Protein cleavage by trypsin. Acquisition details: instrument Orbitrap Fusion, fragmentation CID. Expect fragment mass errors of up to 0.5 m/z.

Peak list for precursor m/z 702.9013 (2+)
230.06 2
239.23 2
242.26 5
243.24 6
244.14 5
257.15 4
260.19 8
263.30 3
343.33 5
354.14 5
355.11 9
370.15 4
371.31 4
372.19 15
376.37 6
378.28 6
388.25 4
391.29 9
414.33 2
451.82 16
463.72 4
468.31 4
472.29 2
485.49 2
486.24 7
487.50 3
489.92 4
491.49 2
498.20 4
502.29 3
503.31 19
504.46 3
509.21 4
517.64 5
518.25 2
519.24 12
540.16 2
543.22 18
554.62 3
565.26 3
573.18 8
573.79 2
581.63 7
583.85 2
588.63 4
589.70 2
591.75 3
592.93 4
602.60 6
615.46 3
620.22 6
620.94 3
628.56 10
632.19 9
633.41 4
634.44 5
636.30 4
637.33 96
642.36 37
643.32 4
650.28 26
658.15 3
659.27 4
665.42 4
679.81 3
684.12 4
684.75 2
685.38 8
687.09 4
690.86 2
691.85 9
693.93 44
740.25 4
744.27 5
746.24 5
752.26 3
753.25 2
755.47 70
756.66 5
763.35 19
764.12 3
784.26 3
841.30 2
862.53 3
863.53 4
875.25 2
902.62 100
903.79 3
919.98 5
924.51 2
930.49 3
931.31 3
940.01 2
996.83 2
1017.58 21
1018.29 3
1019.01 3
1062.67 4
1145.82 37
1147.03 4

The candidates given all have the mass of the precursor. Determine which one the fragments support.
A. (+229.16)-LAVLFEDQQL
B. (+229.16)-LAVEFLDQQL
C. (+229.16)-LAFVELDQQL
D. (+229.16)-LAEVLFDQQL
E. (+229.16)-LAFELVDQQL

Answer D: (+229.16)-LAEVLFDQQL.

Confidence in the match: 99%
What each peak is:
  260.19 y2+
  343.33 b1+
  388.25 y3+
  414.33 b2+
  486.24 y4-NH3+
  503.31 y4+
  504.46 y4+ isotope
  543.22 b3+
  642.36 b4+
  643.32 b4+ isotope
  650.28 y5+
  693.93 p-H2O++
  755.47 b5+
  756.66 b5+ isotope
  763.35 y6+
  862.53 y7+
  902.62 b6+
  903.79 b6+ isotope
  1017.58 b7+
  1145.82 b8+